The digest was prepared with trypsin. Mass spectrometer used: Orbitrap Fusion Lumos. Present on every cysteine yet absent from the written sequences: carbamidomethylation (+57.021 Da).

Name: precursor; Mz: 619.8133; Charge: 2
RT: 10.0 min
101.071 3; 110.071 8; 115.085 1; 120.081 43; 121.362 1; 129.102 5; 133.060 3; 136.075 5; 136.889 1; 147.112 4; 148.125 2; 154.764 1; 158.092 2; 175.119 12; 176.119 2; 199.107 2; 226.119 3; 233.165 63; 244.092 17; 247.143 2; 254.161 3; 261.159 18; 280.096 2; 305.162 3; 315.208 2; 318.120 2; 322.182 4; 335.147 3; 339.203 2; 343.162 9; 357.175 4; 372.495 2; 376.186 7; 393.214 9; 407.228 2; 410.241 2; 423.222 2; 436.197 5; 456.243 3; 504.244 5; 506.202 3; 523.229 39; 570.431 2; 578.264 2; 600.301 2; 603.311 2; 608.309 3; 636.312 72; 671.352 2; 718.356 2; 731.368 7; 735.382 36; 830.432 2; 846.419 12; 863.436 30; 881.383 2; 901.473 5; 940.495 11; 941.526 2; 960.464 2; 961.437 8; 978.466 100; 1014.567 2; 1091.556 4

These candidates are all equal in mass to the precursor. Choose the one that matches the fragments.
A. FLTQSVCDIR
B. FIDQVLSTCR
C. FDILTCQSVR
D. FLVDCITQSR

Answer: B, FIDQVLSTCR.

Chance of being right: 99%
Matched peaks:
- 175.12: y1+
- 335.15: y2+
- 436.20: y3+
- 523.23: y4+
- 636.31: y5+
- 735.38: y6+
- 863.44: y7+
- 978.47: y8+
- 1091.56: y9+
- 261.16: b2+
- 376.19: b3+
- 504.24: b4+
- 603.31: b5+
- 158.09: y1-NH3+
- 318.12: y2-NH3+
- 506.20: y4-NH3+
- 718.36: y6-NH3+
- 846.42: y7-NH3+
- 423.22: y7-H2O++
- 961.44: y8-NH3+
- 233.17: a2+
- 244.09: internal DQ
- 343.16: internal DQV
- 357.18: internal IDQ
- 456.24: internal IDQV
- 101.07: Q immonium
- 120.08: F immonium